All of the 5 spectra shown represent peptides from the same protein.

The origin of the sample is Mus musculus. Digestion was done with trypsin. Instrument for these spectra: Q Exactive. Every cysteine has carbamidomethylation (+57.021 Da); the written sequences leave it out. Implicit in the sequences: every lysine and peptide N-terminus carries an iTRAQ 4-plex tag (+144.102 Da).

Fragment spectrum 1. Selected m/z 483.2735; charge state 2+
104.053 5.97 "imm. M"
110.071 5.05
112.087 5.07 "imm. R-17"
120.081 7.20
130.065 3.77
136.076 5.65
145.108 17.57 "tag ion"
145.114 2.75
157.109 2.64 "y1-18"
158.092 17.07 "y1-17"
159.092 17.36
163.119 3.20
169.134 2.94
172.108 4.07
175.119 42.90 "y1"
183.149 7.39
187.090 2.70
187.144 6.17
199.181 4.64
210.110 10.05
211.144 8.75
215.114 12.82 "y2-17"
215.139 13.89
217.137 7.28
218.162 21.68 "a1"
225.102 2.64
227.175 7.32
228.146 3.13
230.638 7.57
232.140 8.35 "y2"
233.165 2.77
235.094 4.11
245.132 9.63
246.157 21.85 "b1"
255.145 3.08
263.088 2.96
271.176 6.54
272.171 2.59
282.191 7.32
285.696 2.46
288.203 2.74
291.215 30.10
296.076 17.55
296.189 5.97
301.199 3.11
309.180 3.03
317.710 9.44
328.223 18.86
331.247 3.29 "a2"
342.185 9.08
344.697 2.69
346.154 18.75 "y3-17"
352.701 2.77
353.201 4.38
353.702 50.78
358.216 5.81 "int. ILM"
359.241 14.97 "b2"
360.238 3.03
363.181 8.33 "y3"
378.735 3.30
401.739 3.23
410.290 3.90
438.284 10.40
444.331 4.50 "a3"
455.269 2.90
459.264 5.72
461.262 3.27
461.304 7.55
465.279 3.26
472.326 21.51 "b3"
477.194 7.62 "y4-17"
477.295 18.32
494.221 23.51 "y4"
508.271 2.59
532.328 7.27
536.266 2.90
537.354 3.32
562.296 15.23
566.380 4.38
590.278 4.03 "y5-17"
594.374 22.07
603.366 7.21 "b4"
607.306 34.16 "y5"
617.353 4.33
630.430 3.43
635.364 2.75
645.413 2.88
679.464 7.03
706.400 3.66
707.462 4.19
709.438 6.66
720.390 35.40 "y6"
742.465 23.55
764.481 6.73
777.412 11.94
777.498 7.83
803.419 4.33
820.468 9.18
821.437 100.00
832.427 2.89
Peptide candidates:
* TILMMGR: 99%

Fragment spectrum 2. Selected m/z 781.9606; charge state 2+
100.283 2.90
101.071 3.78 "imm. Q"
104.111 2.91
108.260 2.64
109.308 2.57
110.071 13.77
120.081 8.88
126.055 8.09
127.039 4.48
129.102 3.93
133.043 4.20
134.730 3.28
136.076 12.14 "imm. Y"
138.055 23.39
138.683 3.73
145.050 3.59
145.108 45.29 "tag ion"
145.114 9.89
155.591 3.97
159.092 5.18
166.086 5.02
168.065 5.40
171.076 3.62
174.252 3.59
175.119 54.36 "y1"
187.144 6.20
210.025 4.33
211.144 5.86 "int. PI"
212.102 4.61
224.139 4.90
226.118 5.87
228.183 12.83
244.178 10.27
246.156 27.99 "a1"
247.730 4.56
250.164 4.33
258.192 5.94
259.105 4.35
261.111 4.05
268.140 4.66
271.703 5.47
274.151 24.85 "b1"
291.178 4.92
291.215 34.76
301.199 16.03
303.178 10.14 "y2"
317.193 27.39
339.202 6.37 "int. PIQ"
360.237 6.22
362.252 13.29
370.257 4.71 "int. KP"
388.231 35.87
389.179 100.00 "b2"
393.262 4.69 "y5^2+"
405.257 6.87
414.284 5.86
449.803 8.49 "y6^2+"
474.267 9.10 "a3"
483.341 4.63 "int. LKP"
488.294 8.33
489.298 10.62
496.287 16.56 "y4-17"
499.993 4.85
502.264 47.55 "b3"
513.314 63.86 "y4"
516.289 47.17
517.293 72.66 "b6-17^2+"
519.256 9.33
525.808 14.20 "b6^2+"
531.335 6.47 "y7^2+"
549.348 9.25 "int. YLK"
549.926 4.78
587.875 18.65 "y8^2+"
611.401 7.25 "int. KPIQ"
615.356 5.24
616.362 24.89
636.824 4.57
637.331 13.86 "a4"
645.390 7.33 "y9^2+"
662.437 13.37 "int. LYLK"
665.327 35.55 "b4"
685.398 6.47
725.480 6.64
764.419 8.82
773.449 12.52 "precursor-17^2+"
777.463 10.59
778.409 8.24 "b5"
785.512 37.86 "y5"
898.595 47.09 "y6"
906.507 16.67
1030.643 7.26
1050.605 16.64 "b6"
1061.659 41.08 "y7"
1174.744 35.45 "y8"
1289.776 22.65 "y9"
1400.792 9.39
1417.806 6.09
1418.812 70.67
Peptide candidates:
* EDLYLKPIQR: 99%

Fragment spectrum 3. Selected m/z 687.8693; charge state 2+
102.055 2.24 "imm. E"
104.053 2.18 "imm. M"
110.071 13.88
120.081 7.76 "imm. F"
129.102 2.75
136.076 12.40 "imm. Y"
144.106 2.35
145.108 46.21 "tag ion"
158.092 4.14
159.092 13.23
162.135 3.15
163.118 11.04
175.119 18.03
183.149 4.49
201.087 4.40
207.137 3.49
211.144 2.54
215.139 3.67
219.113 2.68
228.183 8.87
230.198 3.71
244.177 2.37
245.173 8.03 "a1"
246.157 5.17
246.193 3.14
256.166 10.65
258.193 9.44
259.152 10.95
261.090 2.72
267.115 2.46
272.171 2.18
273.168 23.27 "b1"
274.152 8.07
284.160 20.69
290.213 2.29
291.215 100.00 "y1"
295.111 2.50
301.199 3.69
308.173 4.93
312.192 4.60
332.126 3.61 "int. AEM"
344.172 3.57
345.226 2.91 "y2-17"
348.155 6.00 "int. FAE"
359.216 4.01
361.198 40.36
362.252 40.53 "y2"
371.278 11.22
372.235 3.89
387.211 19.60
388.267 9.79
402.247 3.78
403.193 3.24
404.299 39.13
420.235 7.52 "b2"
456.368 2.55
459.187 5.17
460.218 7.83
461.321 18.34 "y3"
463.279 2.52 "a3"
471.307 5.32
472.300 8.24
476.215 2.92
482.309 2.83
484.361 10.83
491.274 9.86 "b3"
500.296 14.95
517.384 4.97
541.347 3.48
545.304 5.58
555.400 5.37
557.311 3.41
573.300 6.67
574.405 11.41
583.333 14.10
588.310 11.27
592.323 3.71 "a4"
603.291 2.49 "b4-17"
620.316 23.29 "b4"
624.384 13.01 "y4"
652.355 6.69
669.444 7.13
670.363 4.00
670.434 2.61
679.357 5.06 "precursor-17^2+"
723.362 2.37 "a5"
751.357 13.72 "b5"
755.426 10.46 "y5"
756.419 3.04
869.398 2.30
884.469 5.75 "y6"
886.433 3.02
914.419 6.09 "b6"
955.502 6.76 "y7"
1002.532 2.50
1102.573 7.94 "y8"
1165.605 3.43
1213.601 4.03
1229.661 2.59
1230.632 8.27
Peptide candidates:
* QFAEMYVAK: 99%

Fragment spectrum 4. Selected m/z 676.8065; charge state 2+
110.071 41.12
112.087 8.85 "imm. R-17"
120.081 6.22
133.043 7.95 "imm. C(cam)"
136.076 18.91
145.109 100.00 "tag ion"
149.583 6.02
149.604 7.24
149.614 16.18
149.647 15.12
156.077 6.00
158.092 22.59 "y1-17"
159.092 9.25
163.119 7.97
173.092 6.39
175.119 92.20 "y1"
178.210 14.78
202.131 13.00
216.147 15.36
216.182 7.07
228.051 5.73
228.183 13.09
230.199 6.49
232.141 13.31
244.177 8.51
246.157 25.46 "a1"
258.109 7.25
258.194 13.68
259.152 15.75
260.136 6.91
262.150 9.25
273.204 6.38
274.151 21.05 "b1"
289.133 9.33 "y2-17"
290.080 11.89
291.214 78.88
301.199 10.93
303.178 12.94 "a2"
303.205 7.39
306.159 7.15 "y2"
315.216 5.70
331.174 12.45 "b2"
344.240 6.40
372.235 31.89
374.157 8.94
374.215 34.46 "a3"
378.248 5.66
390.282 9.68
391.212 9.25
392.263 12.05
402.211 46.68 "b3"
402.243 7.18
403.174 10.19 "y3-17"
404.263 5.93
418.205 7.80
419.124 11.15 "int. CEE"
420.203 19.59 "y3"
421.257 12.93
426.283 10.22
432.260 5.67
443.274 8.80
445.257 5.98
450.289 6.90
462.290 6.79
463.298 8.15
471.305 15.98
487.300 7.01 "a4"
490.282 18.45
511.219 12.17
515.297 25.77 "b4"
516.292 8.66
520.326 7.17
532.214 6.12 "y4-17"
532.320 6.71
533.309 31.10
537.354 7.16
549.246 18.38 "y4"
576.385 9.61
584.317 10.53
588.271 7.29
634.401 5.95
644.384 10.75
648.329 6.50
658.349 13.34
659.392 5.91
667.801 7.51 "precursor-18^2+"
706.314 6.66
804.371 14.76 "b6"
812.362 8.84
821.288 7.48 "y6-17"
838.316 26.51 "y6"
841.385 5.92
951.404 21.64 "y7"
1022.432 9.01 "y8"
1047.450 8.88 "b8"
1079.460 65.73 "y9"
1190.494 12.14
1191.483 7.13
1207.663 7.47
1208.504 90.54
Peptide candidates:
* EGALCEENMR: 99%

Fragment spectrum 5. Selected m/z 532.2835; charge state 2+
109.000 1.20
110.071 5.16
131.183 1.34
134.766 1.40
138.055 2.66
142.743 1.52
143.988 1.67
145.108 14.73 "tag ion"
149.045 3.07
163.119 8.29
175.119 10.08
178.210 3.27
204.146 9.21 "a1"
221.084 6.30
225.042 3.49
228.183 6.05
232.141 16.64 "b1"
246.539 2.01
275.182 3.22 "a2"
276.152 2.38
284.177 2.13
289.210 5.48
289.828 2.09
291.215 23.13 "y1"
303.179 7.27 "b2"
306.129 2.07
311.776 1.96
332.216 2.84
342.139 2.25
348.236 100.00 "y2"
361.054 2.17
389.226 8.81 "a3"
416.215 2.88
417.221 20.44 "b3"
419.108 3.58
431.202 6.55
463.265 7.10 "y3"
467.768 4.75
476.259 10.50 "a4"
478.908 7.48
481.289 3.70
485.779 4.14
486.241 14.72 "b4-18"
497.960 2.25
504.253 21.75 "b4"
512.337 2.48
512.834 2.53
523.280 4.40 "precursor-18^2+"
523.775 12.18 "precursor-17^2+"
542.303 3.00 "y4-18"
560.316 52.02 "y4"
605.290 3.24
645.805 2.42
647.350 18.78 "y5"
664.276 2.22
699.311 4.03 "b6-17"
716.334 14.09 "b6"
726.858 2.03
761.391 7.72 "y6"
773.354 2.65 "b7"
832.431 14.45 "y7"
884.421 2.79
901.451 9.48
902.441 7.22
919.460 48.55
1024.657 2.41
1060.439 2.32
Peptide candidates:
* SANSPDGK: 99%

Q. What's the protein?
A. Elongation factor 2 (Eef2, P58252).

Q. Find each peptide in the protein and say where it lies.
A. QFAEMYVAK (227-235), SANSPDGK (276-283), EDLYLKPIQR (440-449), TILMMGR (450-456), EGALCEENMR (689-698).

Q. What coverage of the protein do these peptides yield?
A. That is 44 of 858 residues, so 5%.